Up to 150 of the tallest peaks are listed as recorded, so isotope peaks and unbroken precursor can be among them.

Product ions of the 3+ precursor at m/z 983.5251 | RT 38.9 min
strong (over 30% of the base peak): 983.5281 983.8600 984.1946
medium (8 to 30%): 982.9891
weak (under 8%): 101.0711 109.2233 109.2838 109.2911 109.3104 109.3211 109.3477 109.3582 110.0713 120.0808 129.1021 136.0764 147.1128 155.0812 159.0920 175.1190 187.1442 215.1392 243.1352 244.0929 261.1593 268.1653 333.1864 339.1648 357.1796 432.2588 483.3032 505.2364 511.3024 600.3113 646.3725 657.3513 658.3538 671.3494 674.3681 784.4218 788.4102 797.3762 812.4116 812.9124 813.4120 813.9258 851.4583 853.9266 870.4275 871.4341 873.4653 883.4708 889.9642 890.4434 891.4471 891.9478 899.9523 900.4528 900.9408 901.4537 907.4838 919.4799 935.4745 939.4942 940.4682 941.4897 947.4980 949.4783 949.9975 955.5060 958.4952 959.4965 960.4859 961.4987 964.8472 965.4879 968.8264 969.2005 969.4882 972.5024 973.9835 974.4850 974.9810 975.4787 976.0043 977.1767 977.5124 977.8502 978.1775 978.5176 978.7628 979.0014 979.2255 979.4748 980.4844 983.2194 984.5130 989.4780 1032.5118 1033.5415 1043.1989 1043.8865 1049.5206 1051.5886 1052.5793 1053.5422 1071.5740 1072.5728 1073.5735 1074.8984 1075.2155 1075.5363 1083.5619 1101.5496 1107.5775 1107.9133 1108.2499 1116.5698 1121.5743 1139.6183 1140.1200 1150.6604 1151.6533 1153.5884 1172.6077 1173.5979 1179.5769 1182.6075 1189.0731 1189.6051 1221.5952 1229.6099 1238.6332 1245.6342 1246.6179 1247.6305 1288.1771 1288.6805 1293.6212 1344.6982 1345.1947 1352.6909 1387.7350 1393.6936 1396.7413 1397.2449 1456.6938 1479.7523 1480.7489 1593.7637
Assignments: 175.1190 -> y1 +R, 671.3494 -> y6, 784.4218 -> y7 +L, 1051.5886 -> y10 +PAV, 1150.6604 -> y11 +V, 1396.7413 -> y26++, 600.3113 -> b10++, 899.9523 -> b16++, 949.4783 -> b17++ +V, 1033.5415 -> b19++ +PA, 1139.6183 -> b21++ +VL, 1288.1771 -> b24++ +PAE, 1387.7350 -> b26++ +QA, 940.4682 -> b8-NH3, 1053.5422 -> b9-NH3, 891.4471 -> b16-NH3++, 977.5124 -> p-H2O+++, 977.8502 -> p-NH3+++, 983.5281 -> p+++, 268.1653 -> internal VPA, 339.1648 -> internal LEN-H2O, 357.1796 -> internal LEN, 101.0711 -> imm. Q, 159.0920 -> imm. W, 891.9478 -> b16-NH3++ 13C, 900.4528 -> b16++ 13C, 978.1775 -> p-NH3+++ 13C, 978.5176 -> p-NH3+++ 13C2, 983.8600 -> p+++ 13C, 984.1946 -> p+++ 13C2, 1140.1200 -> b21++ 13C, 1288.6805 -> b24++ 13C, 1397.2449 -> y26++ 13C
Peptide call: RGGWTWGRLENGVLTDVPAVLPAEQAR, 90%
Modifications: none
Monoisotopic mass: 2947.5417 Da
Mass error: +4.0 ppm
Matched intensity: 70%
Backbone bonds with an ion: 9 of 26
Protein: Peptidase M22 glycoprotease (Amuc_1571, B2ULK5)
Protein's organism: Akkermansia muciniphila
Measured neutral mass: 2947.553 Da
Apparently also in the isolation window: FILHYNFPPFSVGDTGR/2 at m/z 984.00, with 261.1593 -> b2, 333.1864 -> y3, 505.2364 -> y5, 511.3024 -> b4, 674.3681 -> b5, 788.4102 -> b6, 935.4745 -> b7, 1032.5118 -> y10, 1179.5769 -> y11, 1293.6212 -> y12, 1456.6938 -> y13

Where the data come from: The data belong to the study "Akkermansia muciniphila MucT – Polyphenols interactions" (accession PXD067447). Derived from Akkermansia muciniphila ATCC BAA-835. The sample: strain: MucT (ATCC BAA-835); material: cells; medium: basal medium; treatment: vehicle control; time: 21 h. Proteins were digested with trypsin. Acquisition: HCD on Orbitrap Exploris 480.